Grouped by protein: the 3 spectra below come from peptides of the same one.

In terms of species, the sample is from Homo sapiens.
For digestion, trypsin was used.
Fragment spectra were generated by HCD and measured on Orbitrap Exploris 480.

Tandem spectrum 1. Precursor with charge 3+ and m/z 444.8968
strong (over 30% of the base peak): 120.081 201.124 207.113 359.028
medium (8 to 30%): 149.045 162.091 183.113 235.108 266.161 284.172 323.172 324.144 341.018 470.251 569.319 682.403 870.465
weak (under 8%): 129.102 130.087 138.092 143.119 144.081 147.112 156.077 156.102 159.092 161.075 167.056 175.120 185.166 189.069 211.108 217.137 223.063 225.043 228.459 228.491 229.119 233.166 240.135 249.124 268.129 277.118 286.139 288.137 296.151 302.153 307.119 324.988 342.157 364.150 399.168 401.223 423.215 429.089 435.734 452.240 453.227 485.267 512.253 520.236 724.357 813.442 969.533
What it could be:
1. SFEVGMLVWHK - 99%
What each peak is: imm. F (120.081); y1-H2O+ (129.102); y1-NH3+ (130.087); y1+ (147.112); imm. W (159.092); internal GM-CO (161.075); internal GM (189.069); internal EV-CO (201.124); a2+ (207.113); internal EV-H2O (211.108); internal EV (229.119); b2+ (235.108); internal FE-CO (249.124); y2-H2O+ (266.161); internal EVG-H2O (268.129); internal FE (277.118); y2+ (284.172); internal EVG (286.139); internal VGM (288.137); internal WH-CO (296.151); internal GML (302.153); internal WH (324.144); b3+ (364.150); internal VGML (401.223); internal VWH (423.215); y7++ (435.734); y3-H2O+ (452.240); y3-NH3+ (453.227); y3+ (470.251); y8++ (485.267); b5+ (520.236); y4+ (569.319); y5+ (682.403); y6+ (813.442); y7+ (870.465); y8+ (969.533)

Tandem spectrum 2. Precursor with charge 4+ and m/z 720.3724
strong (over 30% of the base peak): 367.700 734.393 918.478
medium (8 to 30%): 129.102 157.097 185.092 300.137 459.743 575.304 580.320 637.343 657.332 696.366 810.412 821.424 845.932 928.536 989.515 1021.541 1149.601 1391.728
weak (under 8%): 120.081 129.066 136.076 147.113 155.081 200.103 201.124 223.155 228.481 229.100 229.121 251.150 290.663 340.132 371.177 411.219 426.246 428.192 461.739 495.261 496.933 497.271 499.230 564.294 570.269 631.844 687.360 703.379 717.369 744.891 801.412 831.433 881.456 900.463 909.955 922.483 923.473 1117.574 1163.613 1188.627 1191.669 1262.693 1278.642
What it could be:
1. LDGSQRPPAVQLEPMAAGAAPSPGPGPGPR - 99%
What each peak is: internal AG (129.066); internal PG (155.081); internal PS-CO (157.097); internal PS (185.092); internal AAG (200.103); a2+ (201.124); internal PM (229.100); y6++ (290.663); internal PMA (300.137); y8++ (367.700); internal PMAA (371.177); y9++ (411.219); y4+ (426.246); internal PMAAG (428.192); y10++ (459.743); b9++ (461.739); y11++ (495.261); internal PMAAGA (499.230); b11++ (575.304); y6+ (580.320); b12++ (631.844); y7+ (637.343); b6+ (657.332); b13-H2O++ (687.360); b13++ (696.366); y8-NH3+ (717.369); y8+ (734.393); b14++ (744.891); b15-H2O++ (801.412); b15++ (810.412); y9+ (821.424); b16++ (845.932); b17++ (881.456); y10-H2O+ (900.463); b18++ (909.955); y10+ (918.478); y11+ (989.515); b10+ (1021.541); y13+ (1117.574); b11+ (1149.601); b12+ (1262.693); b13+ (1391.728)

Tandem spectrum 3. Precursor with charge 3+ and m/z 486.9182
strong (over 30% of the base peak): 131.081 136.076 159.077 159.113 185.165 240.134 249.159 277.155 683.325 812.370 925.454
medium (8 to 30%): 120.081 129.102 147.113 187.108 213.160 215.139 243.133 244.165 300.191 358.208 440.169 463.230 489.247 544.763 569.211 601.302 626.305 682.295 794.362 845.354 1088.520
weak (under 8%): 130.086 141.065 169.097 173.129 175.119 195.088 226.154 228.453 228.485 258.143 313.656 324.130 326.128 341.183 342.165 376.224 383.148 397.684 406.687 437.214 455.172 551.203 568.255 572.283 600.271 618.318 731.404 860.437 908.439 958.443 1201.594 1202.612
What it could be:
1. ASVLYIEGHMNPK - 99%
What each peak is: y1-H2O+ (129.102); y1-NH3+ (130.086); a2+ (131.081); imm. Y (136.076); b2-H2O+ (141.065); y1+ (147.113); b2+ (159.077); internal SV-CO (159.113); internal SV-H2O (169.097); internal VL-CO (185.165); internal SV (187.108); internal GH (195.088); internal VL (213.160); internal IE-CO (215.139); y2-H2O+ (226.154); b3-H2O+ (240.134); internal IE (243.133); y2+ (244.165); internal LY-CO (249.159); b3+ (258.143); internal LY (277.155); internal SVL (300.191); y5++ (313.656); internal EGH (324.130); internal GHM (326.128); y3-NH3+ (341.183); y6++ (342.165); y3+ (358.208); internal VLY (376.224); internal HMN (383.148); y7-H2O++ (397.684); y7++ (406.687); internal IEGH (437.214); internal GHMN (440.169); internal EGHM (455.172); y8++ (463.230); y4+ (489.247); y9++ (544.763); y10++ (601.302); y5+ (626.305); y6+ (683.325); y7-H2O+ (794.362); y7+ (812.370); y8-NH3+ (908.439); y8+ (925.454); y9+ (1088.520); y10+ (1201.594)

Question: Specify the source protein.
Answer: PWWP domain-containing DNA repair factor 3A (PWWP3A, Q2TAK8).

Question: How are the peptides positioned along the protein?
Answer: LDGSQRPPAVQLEPMAAGAAPSPGPGPGPR (305-334), SFEVGMLVWHK (408-418), ASVLYIEGHMNPK (439-451).

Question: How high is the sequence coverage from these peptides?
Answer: 54 out of 710 residues (8%).